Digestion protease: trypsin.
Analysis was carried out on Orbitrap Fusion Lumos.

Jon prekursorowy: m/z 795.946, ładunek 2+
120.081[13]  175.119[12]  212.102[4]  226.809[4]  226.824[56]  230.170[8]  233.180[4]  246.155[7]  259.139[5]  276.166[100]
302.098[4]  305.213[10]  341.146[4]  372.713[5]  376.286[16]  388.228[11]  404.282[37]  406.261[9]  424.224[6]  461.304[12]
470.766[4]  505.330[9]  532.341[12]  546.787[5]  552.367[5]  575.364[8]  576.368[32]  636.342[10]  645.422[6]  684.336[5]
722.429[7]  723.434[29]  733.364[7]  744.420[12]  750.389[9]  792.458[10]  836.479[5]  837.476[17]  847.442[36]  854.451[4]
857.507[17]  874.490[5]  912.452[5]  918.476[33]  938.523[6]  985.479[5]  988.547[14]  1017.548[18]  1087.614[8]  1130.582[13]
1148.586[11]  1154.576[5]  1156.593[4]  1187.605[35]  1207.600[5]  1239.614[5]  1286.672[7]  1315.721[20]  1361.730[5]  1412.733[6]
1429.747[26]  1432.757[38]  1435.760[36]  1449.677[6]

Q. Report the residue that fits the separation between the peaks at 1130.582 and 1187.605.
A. The spacing comes out at 57.023. That corresponds to glycine (G), residue mass 57.021.

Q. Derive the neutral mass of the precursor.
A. 1589.877 Da, calculated as (m/z − 1.00728) × 2.

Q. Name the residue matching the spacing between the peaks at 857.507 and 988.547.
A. A residue mass of 131.040, that of methionine (M), matches the observed gap of 131.040.

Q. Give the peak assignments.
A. y1 +R = 175.12, y2 +T = 276.17, y10 = 1130.58, y11 +G = 1187.61, b1 +(+304.21)-V = 404.28, b2 +G = 461.30, b5 +PGE = 744.42, b6 +L = 857.51, b7 +M = 988.55, b8 +V = 1087.61, b10 +ID = 1315.72, y2-NH3 = 259.14, a1 = 376.29, internal-GPG = 212.10, internal-GPGE = 341.15, intact tag = 305.21

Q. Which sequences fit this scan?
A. (+304.21)-VGPGELMVIDTR [very strong]

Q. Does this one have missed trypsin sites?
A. Count: 0.

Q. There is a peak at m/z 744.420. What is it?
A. At m/z 744.420 the ion is b5, which denotes the first 5 residues (VGPGE), charge 1+.

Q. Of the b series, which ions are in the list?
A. b1, b2, b5, b6, b7, b8 and b10.